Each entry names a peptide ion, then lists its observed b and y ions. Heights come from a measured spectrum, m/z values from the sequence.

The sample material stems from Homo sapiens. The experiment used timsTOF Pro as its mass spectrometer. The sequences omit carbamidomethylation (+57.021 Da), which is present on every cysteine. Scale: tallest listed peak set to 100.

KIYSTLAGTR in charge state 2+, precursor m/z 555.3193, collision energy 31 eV
242.1863 61 b2
404.2252 68 y4
405.2496 40 b3
517.3093 74 y5
618.3569 73 y6
705.3890 100 y7
777.4505 37 b7
868.4523 79 y8
981.5364 18 y9

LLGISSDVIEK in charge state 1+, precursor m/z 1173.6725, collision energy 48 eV
227.1754 78 b2
397.2809 27 b4
488.3079 84 y4
686.3719 46 b7
690.3668 90 y6
777.3989 98 y7
785.4404 86 b8
898.5244 100 b9
947.5044 61 y9
1027.5670 9 b10

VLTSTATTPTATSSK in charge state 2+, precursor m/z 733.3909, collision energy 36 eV
314.2074 75 b3
321.1768 81 y3
502.2871 38 b5
573.3243 48 b6
594.3093 49 y6
691.3621 78 y7
792.4098 100 y8
893.4575 63 y9
964.4946 57 y10
1065.5422 22 y11
1152.5742 23 y12
1253.6219 80 y13

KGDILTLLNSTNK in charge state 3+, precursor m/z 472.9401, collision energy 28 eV
261.1557 21 y2
301.1506 45 b3
362.2034 22 y3
414.2347 73 b4
449.2354 28 y4
527.3188 23 b5
563.2784 100 y5
628.3665 66 b6
676.3624 63 y6
741.4505 25 b7
789.4465 26 y7
854.5346 27 b8
890.4942 24 y8

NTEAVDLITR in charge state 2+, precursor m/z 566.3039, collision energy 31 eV
216.0979 25 b2
345.1405 49 b3
389.2507 24 y3
502.3347 62 y4
617.3617 81 y5
716.4301 39 y6
787.4672 55 y7
916.5098 100 y8
1017.5575 20 y9

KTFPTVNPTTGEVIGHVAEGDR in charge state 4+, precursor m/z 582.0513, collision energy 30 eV
420.7016 88 y8 2+
477.2436 71 y9 2+
547.2471 70 y5
646.3155 55 y6
670.3337 64 y13 2+
674.3872 100 b6
720.8575 51 y14 2+
743.4010 66 b14 2+
769.3839 66 y15 2+
783.3744 24 y7
788.4301 92 b7
840.3959 69 y8
953.4799 99 y9
1052.5483 27 y10
1440.7078 64 y14

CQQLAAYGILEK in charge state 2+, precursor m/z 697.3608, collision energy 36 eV
289.0965 64 b2
389.2395 97 y3
417.1551 100 b3
530.2391 57 b4
559.3450 78 y5
601.2762 86 b5
672.3134 77 b6
722.4083 80 y6
793.4454 84 y7
864.4825 76 y8
977.5666 92 y9
1105.6252 99 y10